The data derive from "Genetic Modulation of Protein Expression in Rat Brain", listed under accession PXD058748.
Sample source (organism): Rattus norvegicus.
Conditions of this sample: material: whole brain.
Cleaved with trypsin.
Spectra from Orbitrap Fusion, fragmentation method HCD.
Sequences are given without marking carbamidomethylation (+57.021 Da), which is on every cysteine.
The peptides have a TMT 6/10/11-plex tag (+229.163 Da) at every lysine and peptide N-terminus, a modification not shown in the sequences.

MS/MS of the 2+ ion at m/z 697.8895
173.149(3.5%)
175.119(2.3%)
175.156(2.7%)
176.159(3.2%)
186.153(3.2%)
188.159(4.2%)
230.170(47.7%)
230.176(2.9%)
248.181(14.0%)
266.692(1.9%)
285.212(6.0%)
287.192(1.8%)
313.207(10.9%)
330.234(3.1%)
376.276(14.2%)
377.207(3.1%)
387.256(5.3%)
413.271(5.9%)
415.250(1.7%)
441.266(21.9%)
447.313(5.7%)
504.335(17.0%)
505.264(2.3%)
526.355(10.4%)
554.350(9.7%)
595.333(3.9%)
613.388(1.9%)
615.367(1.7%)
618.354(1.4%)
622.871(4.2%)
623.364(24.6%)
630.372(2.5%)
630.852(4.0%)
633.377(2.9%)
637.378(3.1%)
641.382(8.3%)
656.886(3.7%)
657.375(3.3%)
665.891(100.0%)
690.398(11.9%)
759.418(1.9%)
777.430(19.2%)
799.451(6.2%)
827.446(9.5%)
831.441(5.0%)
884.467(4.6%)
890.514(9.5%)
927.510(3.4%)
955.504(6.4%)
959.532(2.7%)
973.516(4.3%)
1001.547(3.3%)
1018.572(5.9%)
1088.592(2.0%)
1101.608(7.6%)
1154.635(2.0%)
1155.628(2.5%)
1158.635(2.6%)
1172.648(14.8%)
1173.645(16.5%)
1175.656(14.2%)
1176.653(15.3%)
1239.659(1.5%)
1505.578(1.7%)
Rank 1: M[Oxidation]QLSGEGAK
Assignment confidence: very strong
Modifications: oxidation on M1; Elemental formula: C53[13C]8H105N13[15N]2O19S; Monoisotopic mass: 1393.7641 Da; Explained intensity: 57%; Source protein: Mitochondrial 2-oxoglutarate/malate carrier protein (Slc25a11, P97700); Residues: 49-57; Species: Rattus norvegicus; Neutral mass: 1393.764 Da
Explained peaks: 230.170 whole tag, 376.276 y1, 377.207 b1, 441.266 b2-CH4SO, 447.313 y2, 504.335 y3, 505.264 b2, 554.350 b3-CH4SO, 615.367 y4-H2O, 618.354 b3, 633.377 y4, 641.382 b4-CH4SO, 665.891 p-CH4SO^2, 690.398 y5, 759.418 y6-H2O, 777.430 y6, 827.446 b6-CH4SO, 884.467 b7-CH4SO, 890.514 y7, 955.504 b8-CH4SO, 1001.547 y8-NH3, 1018.572 y8